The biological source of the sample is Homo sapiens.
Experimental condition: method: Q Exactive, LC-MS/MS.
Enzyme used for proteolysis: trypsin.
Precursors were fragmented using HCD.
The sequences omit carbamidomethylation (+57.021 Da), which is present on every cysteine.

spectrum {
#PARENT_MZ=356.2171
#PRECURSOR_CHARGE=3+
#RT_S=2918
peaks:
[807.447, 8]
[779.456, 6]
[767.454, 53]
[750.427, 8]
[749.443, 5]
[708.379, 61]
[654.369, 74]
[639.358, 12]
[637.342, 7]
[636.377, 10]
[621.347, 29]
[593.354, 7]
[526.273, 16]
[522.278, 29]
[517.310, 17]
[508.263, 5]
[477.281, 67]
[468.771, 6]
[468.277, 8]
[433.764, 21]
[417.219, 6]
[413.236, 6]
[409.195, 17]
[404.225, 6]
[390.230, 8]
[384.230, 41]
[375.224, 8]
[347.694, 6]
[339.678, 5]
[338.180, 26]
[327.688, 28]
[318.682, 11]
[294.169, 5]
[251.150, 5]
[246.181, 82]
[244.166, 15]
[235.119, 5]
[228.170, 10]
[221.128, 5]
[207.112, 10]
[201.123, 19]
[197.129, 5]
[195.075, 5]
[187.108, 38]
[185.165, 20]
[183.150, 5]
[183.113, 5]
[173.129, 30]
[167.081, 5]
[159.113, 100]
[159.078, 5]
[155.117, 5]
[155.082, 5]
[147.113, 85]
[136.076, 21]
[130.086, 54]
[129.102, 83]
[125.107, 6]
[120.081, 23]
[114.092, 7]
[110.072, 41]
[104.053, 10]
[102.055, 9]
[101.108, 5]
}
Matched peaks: immonium K (101.108); immonium H (110.072); y1-H2O (129.102); y1-NH3 (130.086); y1 (147.113); SV-CO internal (159.113); a2 (173.129); b2-H2O (183.113); SV internal (187.108); b2 (201.123); y2-H2O (228.170); y2 (246.181); IH internal (251.150); HR internal (294.169); y5-H2O++ (318.682); y5++ (327.688); y6-H2O++ (375.224); y6++ (384.230); HRD internal (409.195); y7++ (433.764); y8-H2O++ (468.277); y8-NH3++ (468.771); y8++ (477.281); HRDV internal (508.263); y4 (517.310); IHRD internal (522.278); y5-NH3 (637.342); y5 (654.369); y6-H2O (749.443); y6-NH3 (750.427); y6 (767.454)
Call: LSVIHRDVK
Confidence: 99%
Runners-up: none
Mods: none
Error: -0.0 ppm
Bonds covered: 7 of 8
Neutral mass: 1065.629 Da
Order taken from the database: R6-D7